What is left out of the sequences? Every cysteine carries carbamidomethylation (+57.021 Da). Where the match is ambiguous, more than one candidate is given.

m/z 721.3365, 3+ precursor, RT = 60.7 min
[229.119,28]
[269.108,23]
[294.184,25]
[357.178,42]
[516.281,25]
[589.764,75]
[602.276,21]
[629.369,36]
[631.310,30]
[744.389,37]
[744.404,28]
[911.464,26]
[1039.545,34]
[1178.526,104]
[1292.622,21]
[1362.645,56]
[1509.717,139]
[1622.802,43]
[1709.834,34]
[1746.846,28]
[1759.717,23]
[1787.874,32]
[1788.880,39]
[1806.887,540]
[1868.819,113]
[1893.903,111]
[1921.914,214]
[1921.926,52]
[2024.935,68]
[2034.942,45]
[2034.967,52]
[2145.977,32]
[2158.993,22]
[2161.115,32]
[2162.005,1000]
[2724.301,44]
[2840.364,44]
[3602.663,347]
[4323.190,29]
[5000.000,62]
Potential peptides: {"HMFSVYDQDKNQFIDFK": "highly likely"}
Monoisotopic mass: 2160.9939 Da
Intensity explained: 39%
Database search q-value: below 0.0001
Observed mass: 2160.988 Da
Fragment ions:
b2+: 269.108
y2+: 294.184
b5+: 602.276
y7+: 911.464
y8+: 1039.545
y14+: 1746.846
b15+: 1868.819
y15+: 1893.903
y16+: 2024.935
parent+: 2162.005

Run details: Source organism: Adineta vaga. The protease here was trypsin. Acquisition instrument: timsTOF Pro.